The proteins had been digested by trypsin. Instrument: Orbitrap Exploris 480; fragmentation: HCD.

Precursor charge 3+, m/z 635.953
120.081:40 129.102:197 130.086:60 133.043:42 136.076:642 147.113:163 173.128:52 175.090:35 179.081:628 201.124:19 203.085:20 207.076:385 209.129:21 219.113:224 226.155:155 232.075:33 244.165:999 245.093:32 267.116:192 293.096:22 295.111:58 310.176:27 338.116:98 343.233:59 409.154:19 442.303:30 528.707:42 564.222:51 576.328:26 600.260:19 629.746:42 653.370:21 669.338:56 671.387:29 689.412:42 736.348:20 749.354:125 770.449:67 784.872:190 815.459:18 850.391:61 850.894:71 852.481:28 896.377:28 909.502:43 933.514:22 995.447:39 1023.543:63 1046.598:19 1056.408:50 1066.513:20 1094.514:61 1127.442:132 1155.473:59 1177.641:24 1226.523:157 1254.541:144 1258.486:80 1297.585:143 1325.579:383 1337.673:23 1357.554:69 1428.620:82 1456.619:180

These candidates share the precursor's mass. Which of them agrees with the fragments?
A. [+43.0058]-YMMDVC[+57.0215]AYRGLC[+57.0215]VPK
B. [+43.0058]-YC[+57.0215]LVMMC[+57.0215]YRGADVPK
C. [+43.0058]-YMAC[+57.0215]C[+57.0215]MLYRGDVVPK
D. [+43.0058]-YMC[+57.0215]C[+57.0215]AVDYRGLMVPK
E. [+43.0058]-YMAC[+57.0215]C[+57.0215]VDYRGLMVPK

Select C ([+43.0058]-YMAC[+57.0215]C[+57.0215]MLYRGDVVPK).

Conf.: high
Fragment annotation:
ion	m/z
y1-H2O	129.102
y1-NH3	130.086
immonium C(cam)	133.043
immonium Y	136.076
y1	147.113
int. MA-CO	175.090
a1	179.081
int. MA	203.085
b1	207.076
y2-H2O	226.155
int. AC[+57.0215]	232.075
y2	244.165
b2	338.116
y3	343.233
b3	409.154
y4	442.303
y11(2+)	669.338
y12(2+)	749.354
y7	770.449
y13(2+)	784.872
y14(2+)	850.391
y14(2+) 13C	850.894
y8	933.514
y9	1046.598
y10	1177.641
y11	1337.673